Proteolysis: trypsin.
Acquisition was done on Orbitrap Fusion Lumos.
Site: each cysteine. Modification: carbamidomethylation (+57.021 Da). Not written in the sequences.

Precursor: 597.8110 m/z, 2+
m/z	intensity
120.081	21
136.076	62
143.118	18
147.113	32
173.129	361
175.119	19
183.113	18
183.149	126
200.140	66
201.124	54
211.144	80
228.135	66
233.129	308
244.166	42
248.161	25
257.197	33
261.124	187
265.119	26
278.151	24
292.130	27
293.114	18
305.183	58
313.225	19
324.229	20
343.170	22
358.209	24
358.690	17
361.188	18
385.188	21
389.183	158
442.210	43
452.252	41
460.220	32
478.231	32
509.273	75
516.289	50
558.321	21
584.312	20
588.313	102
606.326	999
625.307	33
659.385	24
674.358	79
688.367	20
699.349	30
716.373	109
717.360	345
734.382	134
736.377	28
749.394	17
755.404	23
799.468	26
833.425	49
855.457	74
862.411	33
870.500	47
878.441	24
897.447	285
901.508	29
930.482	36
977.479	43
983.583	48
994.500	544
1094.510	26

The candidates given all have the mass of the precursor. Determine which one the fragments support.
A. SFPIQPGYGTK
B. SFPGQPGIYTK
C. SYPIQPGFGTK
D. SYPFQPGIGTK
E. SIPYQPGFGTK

E
Tally of matched b and y ions: 3 for A, 3 for B, 7 for C, 3 for D and 10 for E.

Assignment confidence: 99%
Ions assigned: 147.11 is y1, 248.16 is y2, 305.18 is y3, 452.25 is y4, 509.27 is y5, 606.33 is y6, 734.38 is y7, 897.45 is y8, 994.50 is y9, 201.12 is b2, 588.31 is y6-H2O, 716.37 is y7-H2O, 717.36 is y7-NH3, 358.69 is y7-H2O²⁺, 977.48 is y9-NH3, 183.11 is b2-H2O, 173.13 is a2, 183.15 is IP-CO internal, 211.14 is IP internal, 233.13 is PY-CO internal, 261.12 is PY internal, 292.13 is YQ internal, 389.18 is PYQ internal, 460.22 is PGFGT internal, 120.08 is F immonium, 136.08 is Y immonium